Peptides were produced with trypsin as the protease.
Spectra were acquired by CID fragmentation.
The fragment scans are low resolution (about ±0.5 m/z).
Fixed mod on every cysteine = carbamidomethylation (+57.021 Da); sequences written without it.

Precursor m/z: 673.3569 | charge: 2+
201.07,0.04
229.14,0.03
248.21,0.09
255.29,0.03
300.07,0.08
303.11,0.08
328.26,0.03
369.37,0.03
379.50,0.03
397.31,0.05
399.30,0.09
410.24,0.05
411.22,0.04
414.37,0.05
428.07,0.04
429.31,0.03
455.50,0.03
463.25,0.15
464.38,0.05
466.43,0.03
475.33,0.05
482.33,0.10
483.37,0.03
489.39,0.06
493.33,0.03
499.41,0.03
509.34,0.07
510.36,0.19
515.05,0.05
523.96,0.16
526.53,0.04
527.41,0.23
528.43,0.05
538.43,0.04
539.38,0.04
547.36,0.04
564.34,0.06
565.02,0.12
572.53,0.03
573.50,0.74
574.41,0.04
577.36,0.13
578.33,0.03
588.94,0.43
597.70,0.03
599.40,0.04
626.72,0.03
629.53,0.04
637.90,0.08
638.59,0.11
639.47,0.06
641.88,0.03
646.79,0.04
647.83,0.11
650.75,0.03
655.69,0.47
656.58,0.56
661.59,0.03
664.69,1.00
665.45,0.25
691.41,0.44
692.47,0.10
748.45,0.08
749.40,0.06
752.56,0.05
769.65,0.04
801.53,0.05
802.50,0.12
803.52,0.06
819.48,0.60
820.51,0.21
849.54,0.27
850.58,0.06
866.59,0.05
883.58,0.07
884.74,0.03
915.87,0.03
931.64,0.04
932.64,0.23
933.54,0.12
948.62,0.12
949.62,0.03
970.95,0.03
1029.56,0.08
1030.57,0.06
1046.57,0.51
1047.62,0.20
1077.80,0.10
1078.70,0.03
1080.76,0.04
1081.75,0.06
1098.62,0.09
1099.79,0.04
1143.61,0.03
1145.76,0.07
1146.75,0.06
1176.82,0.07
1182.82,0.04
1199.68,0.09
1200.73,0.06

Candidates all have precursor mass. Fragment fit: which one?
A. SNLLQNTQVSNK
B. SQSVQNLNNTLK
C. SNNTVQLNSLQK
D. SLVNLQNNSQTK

SLVNLQNNSQTK, labeled D. Ion types: b and y; matched: 4 for A, 5 for B, 6 for C and 23 for D.

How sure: 0.99
Explained peaks: 248.21 [y2], 397.31 [b4-NH3], 414.37 [b4], 463.25 [y4], 464.38 [y4 isotope], 499.41 [a5], 509.34 [b5-H2O], 510.36 [b5-NH3], 523.96 [y9(2+)], 527.41 [b5], 528.43 [b5 isotope], 573.50 [y10(2+)], 577.36 [y5], 578.33 [y5 isotope], 664.69 [p-H2O(2+)], 691.41 [y6], 692.47 [y6 isotope], 752.56 [b7-NH3], 801.53 [y7-H2O], 802.50 [y7-NH3], 803.52 [y7-NH3 isotope], 819.48 [y7], 820.51 [y7 isotope], 866.59 [b8-NH3], 883.58 [b8], 884.74 [b8 isotope], 932.64 [y8], 933.54 [y8 isotope], 1029.56 [y9-NH3], 1030.57 [y9-NH3 isotope], 1046.57 [y9], 1047.62 [y9 isotope], 1098.62 [b10], 1099.79 [b10 isotope], 1145.76 [y10], 1146.75 [y10 isotope], 1199.68 [b11], 1200.73 [b11 isotope]